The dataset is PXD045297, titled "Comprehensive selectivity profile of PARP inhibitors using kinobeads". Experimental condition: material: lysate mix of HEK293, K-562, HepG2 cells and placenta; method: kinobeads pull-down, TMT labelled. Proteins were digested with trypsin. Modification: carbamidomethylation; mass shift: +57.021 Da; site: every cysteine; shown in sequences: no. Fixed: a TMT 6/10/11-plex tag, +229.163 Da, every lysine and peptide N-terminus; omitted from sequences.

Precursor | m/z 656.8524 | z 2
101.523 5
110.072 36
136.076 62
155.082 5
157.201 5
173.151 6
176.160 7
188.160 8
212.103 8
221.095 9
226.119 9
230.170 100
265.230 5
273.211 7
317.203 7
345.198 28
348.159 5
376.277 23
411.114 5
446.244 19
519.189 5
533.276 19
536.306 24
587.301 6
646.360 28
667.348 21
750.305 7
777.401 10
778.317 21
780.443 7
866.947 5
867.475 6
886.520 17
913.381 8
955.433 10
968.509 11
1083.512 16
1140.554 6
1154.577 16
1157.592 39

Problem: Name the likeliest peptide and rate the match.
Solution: SESLMCK (high, 99%)

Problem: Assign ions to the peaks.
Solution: whole tag = 230.170, b1 = 317.203, y1 = 376.277, b2 = 446.244, b3 = 533.276, y2 = 536.306, b4 = 646.360, y3 = 667.348, b5 = 777.401, y4 = 780.443, y5 = 867.475